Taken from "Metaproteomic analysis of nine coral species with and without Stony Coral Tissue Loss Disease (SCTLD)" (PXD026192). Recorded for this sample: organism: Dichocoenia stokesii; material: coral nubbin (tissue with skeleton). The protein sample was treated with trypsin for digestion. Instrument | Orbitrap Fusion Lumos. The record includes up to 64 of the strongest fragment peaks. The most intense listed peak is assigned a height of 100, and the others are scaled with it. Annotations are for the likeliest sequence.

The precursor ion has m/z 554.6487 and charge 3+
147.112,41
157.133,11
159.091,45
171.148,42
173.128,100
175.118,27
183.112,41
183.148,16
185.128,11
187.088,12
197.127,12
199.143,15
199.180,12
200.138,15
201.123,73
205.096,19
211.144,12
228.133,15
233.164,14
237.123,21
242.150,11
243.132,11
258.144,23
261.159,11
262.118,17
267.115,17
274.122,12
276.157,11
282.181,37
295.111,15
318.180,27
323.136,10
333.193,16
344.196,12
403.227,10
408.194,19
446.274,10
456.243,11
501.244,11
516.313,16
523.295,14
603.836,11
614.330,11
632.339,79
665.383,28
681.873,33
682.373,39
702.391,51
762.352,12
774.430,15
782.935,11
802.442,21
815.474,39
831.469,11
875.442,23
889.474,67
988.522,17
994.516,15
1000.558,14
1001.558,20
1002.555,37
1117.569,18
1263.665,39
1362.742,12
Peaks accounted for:
  147.112 y1 +K
  276.157 y2 +E
  665.383 y5 +YLL
  333.193 y5(2+)
  802.442 y6 +H
  889.474 y7 +S
  1002.555 y8 +I
  1263.665 y11 +GGF
  632.339 y11(2+)
  1362.742 y12 +V
  681.873 y12(2+)
  201.123 b2 +VT
  258.144 y2-18
  183.112 b2-18
  282.181 b3-18
  173.128 a2
  831.469 parent(2+)
  171.148 internal-VV-28
  199.143 internal-VV
  205.096 internal-GF
  233.164 internal-FI-28
  243.132 internal-LE
  261.159 internal-FI
  262.118 internal-GGF
  318.180 internal-GFI
  501.244 internal-ISHY
  682.373 y12(2+) iso1
Proposed sequence: VTVVGGFISHYLLEK
Probability correct: 99%
PTMs: none; Chemical formula: C79H124N18O21; Theoretical neutral mass: 1660.9188 Da; Precursor mass error: +3.3 ppm; Share of listed intensity explained: 58%; Precursor neutral mass: 1660.924 Da